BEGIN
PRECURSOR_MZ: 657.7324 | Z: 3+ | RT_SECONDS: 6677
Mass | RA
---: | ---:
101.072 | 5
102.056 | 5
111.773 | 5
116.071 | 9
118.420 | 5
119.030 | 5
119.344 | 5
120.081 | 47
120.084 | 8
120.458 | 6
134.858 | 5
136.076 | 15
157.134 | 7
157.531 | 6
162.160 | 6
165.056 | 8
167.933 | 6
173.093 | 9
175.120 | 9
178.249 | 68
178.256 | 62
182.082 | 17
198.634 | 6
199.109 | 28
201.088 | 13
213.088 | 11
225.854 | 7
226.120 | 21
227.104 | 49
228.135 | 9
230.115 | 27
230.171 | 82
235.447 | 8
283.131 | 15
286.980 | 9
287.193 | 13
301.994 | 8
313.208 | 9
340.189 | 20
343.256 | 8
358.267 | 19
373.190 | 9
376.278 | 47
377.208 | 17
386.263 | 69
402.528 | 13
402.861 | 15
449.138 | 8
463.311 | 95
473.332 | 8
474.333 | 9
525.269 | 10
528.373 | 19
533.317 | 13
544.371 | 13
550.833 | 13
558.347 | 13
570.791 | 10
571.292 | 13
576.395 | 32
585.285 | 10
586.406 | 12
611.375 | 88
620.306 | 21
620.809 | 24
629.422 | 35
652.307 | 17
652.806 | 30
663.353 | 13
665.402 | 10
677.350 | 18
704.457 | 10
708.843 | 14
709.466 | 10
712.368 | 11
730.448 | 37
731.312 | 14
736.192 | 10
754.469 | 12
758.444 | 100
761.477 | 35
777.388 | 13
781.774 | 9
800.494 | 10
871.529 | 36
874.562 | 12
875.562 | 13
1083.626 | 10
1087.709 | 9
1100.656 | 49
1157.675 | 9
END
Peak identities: y1 +K[+229.1629] 376.278, y2 +S 463.311, y3 +I 576.395, y4 +Q 704.457, y5 +G 761.477, y6 +L 874.562, y8 +PE 1100.656, y8++ 550.833, b1 +[+229.1629]-G 287.193, b2 +V 386.263, b4 +PQ 611.375, b5 +F 758.444, b6 +I 871.529, y8-NH3 1083.626, a2 358.267, a5 730.448, int IPE 340.189, int PQF 373.190, int PELGQ 525.269, int PQFIPE 712.368, imm Q 101.072, imm E 102.056, imm F 120.081, tag ion 230.171, y6 isotope 875.562
Best hit: [+229.1629]-GVPQFIPELGQISK[+229.1629] (prob. 0.99)
Modifications: a TMT 6/10/11-plex tag on the N-terminus and a TMT 6/10/11-plex tag on K14
Elemental formula: C86[13C]8H153N19[15N]2O24
Precursor error: +7.5 ppm
Explained intensity: 48%
Bonds covered: 11 of 13
Residues whose order the peaks leave open: P3-Q4, P7-E8

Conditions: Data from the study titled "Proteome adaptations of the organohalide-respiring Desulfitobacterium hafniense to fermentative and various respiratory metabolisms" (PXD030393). Taxonomy: Desulfitobacterium hafniense DCB-2. Sample conditions: strain: DCB-2; material: cells; extract: OFF-Gel peptide fraction; fraction: 07. Cleavage enzyme: trypsin. These are HCD spectra acquired on Orbitrap Fusion Lumos.